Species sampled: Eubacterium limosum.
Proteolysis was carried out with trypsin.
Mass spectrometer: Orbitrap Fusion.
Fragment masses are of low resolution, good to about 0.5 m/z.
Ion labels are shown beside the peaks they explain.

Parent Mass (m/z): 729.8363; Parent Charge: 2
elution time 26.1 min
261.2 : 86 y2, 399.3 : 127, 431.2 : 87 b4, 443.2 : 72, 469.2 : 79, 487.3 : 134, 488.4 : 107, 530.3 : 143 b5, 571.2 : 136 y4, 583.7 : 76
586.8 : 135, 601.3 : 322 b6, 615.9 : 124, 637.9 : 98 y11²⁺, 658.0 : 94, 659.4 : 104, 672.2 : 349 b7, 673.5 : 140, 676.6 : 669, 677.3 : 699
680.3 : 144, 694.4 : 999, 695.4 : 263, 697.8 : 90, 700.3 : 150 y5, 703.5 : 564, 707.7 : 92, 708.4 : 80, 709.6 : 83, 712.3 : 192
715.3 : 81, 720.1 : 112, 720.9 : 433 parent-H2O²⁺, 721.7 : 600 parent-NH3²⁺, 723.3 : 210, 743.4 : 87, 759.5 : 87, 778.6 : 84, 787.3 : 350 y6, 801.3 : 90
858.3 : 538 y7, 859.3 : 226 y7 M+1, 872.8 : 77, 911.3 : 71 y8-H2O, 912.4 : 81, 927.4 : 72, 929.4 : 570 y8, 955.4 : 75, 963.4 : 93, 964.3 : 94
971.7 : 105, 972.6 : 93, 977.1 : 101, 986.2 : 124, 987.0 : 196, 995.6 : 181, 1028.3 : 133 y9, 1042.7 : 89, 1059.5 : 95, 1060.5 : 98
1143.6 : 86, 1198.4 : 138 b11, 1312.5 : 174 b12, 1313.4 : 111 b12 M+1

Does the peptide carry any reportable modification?
Yes, the peptide has oxidation on M10.

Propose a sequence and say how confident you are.
LAMDVAASEM[Oxidation]YNK (0.99)

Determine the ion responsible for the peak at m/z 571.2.
The annotation at m/z 571.2 is y4, which stands for the last 4 residues (MYNK), charge 1+.

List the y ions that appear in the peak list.
y2, y4, y5, y6, y7, y8, y9 and y11.

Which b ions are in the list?
b4, b5, b6, b7, b11 and b12.